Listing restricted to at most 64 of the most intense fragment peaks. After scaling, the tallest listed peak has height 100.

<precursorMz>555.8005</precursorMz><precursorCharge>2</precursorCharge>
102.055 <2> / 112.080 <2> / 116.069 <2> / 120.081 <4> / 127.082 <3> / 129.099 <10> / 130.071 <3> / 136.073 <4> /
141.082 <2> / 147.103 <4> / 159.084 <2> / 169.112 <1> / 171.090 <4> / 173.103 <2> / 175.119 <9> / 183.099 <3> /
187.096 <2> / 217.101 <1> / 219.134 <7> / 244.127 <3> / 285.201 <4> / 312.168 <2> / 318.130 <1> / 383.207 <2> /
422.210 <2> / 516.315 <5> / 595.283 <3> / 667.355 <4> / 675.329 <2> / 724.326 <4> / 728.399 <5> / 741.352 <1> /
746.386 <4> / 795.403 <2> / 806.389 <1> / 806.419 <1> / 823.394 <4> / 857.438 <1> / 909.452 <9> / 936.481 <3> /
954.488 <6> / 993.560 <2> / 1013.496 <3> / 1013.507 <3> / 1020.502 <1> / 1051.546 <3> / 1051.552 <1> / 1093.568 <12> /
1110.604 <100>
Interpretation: RPEPDEVLR
Posterior probability: 0.99
Chemical formula: C47H79N15O16; Explained intensity: 18%; Cleavages seen: 7 of 8; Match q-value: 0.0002; Measured neutral mass: 1109.586 Da; Order taken from the database: P4-D5
Annotated peaks: 102.055 = imm. E; 175.119 = y1; 383.207 = b3; 516.315 = y4; 595.283 = b5; 724.326 = b6; 728.399 = y6; 795.403 = a7; 823.394 = b7; 857.438 = y7; 936.481 = b8; 954.488 = y8

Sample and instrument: Enzyme: trypsin.